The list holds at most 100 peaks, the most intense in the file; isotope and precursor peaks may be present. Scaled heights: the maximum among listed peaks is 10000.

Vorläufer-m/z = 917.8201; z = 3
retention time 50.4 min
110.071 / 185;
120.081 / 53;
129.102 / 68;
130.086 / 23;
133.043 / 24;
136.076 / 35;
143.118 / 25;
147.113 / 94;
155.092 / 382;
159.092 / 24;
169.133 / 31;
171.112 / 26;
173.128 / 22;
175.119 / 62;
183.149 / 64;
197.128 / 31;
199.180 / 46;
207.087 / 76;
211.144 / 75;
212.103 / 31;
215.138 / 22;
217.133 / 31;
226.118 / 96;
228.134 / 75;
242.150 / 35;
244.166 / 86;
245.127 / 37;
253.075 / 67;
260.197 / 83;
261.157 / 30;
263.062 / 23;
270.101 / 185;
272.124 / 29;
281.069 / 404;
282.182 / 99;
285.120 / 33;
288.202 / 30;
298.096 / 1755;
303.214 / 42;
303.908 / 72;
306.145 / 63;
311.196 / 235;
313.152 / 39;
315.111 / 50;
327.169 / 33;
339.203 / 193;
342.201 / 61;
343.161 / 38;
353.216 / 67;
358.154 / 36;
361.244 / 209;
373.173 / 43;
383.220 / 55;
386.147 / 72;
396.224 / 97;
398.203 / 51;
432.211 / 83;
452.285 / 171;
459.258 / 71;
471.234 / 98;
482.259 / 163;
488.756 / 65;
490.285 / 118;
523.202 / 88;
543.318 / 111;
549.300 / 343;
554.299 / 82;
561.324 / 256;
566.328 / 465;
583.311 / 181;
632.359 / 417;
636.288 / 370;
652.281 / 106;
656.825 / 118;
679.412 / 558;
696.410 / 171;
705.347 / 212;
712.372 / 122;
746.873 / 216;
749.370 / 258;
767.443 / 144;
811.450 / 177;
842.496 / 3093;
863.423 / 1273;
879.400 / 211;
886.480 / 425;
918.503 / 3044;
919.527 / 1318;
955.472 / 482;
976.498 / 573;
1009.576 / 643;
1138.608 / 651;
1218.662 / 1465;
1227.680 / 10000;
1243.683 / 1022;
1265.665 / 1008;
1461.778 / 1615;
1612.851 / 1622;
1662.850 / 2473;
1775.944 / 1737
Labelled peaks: no assignments
Peptide: not identified
Neutral mass: 2750.438 Da

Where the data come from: The biological material was derived from Polytomella sp. SAG 198.80. Experimental condition: strain: SAG 198.80; material: cells; medium: HAP medium with acetate (1 gC/L); time: exponential growth phase. The protease used was trypsin. Data were collected on Q Exactive HF.